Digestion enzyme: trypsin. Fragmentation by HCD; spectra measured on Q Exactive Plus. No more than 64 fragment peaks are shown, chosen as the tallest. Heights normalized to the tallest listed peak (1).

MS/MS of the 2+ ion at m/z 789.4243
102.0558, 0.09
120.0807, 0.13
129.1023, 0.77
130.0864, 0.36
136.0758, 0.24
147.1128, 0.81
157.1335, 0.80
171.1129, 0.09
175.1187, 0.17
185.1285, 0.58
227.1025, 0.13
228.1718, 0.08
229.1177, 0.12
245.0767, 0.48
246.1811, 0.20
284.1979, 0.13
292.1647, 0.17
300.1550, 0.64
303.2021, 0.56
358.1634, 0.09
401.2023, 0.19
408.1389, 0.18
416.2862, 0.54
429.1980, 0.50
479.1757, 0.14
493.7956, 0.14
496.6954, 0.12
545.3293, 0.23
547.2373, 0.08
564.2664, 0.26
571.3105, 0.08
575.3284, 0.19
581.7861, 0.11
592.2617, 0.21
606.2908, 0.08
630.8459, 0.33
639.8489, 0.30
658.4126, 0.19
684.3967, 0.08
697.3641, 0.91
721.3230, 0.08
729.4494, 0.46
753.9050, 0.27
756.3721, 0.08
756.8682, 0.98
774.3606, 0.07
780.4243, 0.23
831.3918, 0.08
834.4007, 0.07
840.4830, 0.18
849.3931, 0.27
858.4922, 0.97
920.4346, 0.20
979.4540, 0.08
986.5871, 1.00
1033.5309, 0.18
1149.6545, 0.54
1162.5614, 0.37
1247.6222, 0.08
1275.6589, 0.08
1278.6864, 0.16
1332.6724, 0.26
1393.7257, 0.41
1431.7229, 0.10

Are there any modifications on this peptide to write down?
No, there is none to report.

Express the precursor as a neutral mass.
Multiplying (m/z − 1.00728) by 2 gives a neutral mass of 1576.834 Da.

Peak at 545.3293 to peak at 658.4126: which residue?
Taking the difference yields 113.0833, in agreement with leucine or isoleucine (L/I), residue mass 113.0841.

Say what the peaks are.
147.1128 y1 +K, 246.1811 y2 +V, 303.2021 y3 +G, 416.2862 y4 +L, 545.3293 y5 +E, 658.4126 y6 +L, 729.4494 y7 +A, 858.4922 y8 +E, 986.5871 y9 +K, 493.7956 y9^2, 1149.6545 y10 +Y, 575.3284 y10^2, 1278.6864 y11 +E, 639.8489 y11^2, 1393.7257 y12 +D, 697.3641 y12^2, 753.9050 y13^2 +L, 185.1285 b2 +AL, 300.1550 b3 +D, 429.1980 b4 +E, 592.2617 b5 +Y, 849.3931 b7 +KE, 920.4346 b8 +A, 1162.5614 b10 +LE, 581.7861 b10^2, 1332.6724 b12 +LG, 1431.7229 b13 +V, 129.1023 y1-H2O, 130.0864 y1-NH3, 228.1718 y2-H2O, 840.4830 y8-H2O, 630.8459 y11-H2O^2, 831.3918 b7-H2O, 157.1335 a2, 401.2023 a4, 564.2664 a5, 780.4243 p-H2O^2, 171.1129 internal-LG, 229.1177 internal-LD, 245.0767 internal-DE, 292.1647 internal-YK, 358.1634 internal-LDE, 408.1389 internal-DEY, 102.0558 immonium E, 136.0758 immonium Y

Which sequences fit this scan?
ALDEYKEALELGVK, secure

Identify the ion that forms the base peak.
m/z: 986.5871 | Ion: y9 | Description: the last 9 residues (KEALELGVK), charge 1+